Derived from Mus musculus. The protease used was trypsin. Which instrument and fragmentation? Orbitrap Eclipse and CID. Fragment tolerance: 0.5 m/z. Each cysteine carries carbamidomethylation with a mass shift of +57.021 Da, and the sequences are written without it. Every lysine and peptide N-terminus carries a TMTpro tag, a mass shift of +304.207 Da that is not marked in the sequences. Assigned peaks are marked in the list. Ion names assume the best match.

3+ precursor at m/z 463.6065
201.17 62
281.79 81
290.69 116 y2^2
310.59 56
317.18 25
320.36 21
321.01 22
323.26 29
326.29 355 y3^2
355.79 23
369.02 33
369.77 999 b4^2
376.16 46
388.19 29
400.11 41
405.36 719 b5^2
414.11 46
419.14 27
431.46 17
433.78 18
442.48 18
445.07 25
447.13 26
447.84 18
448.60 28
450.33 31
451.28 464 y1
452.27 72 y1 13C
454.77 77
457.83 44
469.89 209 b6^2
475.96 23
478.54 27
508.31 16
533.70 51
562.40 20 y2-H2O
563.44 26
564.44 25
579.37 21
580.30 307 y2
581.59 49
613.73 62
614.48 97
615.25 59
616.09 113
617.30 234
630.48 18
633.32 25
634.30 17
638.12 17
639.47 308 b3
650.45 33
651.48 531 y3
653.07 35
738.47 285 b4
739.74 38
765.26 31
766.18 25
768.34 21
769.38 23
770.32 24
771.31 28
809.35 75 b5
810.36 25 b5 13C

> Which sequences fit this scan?
GNYVAEK 95%

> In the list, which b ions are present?
b3, b4, b5 and b6.

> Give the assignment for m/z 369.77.
mz=369.77; ion=b4^2; description=the first 4 residues (GNYV), charge 2+

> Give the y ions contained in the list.
y1, y2 and y3.